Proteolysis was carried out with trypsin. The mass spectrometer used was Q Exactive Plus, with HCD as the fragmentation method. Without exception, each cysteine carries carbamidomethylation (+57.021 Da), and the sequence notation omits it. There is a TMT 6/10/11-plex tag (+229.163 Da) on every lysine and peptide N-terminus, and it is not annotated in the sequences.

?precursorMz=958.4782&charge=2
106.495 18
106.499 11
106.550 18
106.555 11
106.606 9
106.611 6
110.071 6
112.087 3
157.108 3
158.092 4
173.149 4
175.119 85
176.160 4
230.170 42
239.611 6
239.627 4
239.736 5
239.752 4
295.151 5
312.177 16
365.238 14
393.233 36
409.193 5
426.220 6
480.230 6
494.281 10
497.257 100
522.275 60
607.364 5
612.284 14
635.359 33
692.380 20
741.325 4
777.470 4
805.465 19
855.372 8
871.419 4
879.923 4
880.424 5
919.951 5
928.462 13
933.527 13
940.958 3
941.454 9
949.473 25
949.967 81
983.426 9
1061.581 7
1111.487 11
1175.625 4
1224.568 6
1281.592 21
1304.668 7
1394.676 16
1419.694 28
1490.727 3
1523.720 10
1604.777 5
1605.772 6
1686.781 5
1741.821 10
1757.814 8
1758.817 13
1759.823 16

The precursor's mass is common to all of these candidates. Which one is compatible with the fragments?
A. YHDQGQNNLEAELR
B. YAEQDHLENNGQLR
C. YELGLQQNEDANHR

Answer: C
Matched b and y ions per candidate: 5 for A, 5 for B and 27 for C.

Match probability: 99%
Labelled peaks:
H immonium: 110.07
R-NH3 immonium: 112.09
y1-H2O: 157.11
y1-NH3: 158.09
y1: 175.12
cleaved tag: 230.17
y2-NH3: 295.15
y2: 312.18
a1: 365.24
b1: 393.23
y3-NH3: 409.19
y3: 426.22
y4-NH3: 480.23
a2: 494.28
y4: 497.26
b2: 522.28
a3: 607.36
y5: 612.28
b3: 635.36
b4: 692.38
y6: 741.33
a5: 777.47
b5: 805.47
y7: 855.37
b13++: 871.42
b6: 933.53
precursor-H2O++: 949.47
precursor-NH3++: 949.97
y8: 983.43
b7: 1061.58
y9: 1111.49
b8: 1175.63
y10: 1224.57
y11: 1281.59
b9: 1304.67
y12: 1394.68
b10: 1419.69
b11: 1490.73
y13: 1523.72
b12: 1604.78
b12 isotope: 1605.77
b13: 1741.82